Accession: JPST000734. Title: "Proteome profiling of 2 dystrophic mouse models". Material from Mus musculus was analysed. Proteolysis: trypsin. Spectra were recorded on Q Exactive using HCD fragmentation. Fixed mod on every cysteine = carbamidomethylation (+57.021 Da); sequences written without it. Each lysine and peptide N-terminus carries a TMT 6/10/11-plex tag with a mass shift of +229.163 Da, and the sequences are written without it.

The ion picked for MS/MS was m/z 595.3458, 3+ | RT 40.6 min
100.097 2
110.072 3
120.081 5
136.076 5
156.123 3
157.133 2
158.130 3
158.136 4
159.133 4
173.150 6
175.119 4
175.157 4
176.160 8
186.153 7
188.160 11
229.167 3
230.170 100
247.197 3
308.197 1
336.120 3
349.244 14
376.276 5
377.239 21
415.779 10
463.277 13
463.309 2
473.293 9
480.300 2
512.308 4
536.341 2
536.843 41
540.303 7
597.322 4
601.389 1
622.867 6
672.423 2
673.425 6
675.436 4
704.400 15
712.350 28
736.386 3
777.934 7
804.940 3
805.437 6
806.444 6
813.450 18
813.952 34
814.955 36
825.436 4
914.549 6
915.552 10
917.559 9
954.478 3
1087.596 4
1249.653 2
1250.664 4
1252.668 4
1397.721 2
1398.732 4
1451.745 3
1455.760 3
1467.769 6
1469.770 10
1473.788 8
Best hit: FYGDLEKD[Dehydrated]K - good
Modified residues: dehydration on D8
Calculated mass: 1783.0125 Da
Mass error: +1.7 ppm
Protein: Calreticulin (Calr, P14211)
Position in protein: 56-64
Organism: Mus musculus
Neutral mass: 1783.016 Da
Peak labels: 120.081 is Imm-F; 136.076 is Imm-Y; 230.170 is intact tag; 336.120 is int(YGD); 349.244 is a1; 376.276 is y1; 377.239 is b1; 415.779 is y3++; 473.293 is y2; 480.300 is y4++; 512.308 is a2; 536.843 is y5++; 540.303 is b2; 597.322 is b3; 622.867 is y7++; 704.400 is y8++; 712.350 is b4; 825.436 is b5; 954.478 is b6